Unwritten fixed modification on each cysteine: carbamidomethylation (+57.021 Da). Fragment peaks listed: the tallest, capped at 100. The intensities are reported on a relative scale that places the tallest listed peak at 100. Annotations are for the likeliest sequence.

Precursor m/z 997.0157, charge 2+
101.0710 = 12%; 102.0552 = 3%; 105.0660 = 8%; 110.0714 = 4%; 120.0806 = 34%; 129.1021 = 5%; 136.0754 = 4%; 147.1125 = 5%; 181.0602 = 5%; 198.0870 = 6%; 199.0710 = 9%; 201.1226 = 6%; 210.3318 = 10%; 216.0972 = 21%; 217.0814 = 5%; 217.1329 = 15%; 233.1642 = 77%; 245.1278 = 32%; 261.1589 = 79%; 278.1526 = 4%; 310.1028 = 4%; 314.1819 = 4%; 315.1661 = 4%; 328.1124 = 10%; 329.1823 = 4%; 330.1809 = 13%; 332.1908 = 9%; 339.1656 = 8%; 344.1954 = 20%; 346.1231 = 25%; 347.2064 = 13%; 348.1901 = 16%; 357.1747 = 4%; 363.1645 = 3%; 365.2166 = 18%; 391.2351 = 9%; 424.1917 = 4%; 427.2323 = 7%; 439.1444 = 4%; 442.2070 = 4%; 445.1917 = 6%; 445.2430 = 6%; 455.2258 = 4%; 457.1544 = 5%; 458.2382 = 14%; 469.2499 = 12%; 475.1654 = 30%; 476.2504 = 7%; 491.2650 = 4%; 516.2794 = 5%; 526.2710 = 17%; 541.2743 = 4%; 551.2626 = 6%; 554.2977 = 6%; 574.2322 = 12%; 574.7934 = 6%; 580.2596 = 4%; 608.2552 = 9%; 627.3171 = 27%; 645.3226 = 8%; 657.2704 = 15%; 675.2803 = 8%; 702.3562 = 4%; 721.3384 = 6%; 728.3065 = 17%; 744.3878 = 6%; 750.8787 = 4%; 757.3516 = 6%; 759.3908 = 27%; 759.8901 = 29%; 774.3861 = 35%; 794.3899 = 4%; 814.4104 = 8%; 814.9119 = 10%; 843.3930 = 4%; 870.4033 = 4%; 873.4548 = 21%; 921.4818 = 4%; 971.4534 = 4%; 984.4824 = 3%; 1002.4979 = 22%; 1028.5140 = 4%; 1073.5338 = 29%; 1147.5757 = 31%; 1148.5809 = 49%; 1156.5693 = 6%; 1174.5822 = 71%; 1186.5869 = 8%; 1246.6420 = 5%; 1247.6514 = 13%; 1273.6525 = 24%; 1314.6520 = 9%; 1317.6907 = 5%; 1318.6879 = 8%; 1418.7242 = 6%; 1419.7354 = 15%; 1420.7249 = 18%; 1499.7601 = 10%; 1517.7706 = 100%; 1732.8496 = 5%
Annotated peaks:
ion	m/z
y1	147.1125
y3	332.1908
y4	469.2499
y5	526.2710
y6	627.3171
y7	774.3861
y8	873.4548
y9	1002.4979
y10	1073.5338
y11	1174.5822
y12	1273.6525
y13	1420.7249
y14	1517.7706
y14++	759.3908
y16	1732.8496
b2	261.1589
b3	348.1901
b4	476.2504
y1-H2O	129.1021
y3-H2O	314.1819
y3-NH3	315.1661
y9-H2O	984.4824
y11-H2O	1156.5693
y14-H2O	1499.7601
y14-NH3++	750.8787
y15-H2O++	814.4104
y15-NH3++	814.9119
b3-H2O	330.1809
b4-H2O	458.2382
b6-H2O	702.3562
a2	233.1642
SQ-H2O internal	198.0870
LS internal	201.1226
SQ internal	216.0972
PF-CO internal	217.1329
PF internal	245.1278
LSQ internal	329.1823
PFV internal	344.1954
TGHQ internal	424.1917
PFVT internal	445.2430
PFVTA internal	516.2794
PFVTAE internal	645.3226
imm Q	101.0710
imm E	102.0552
imm H	110.0714
imm F	120.0806
y14++ 13C	759.8901
Shortlist:
- FLSQPFVTAEVFTGHQGK	0.99
Modifications: none; Theoretical neutral mass: 1992.0105 Da; Error: +3.2 ppm; Share of listed intensity explained: 65%; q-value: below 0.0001; From protein: ATP synthase subunit beta (LOC116305101, A0A6P8IV21); Residues: 491-508; Neutral mass: 1992.017 Da

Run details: The origin of the sample is Actinia fragacea. Sample details: material: nematocysts; extract: SDT buffer protein extract, trypsin digest. The digest was prepared with trypsin. Instrument of acquisition: Q Exactive HF.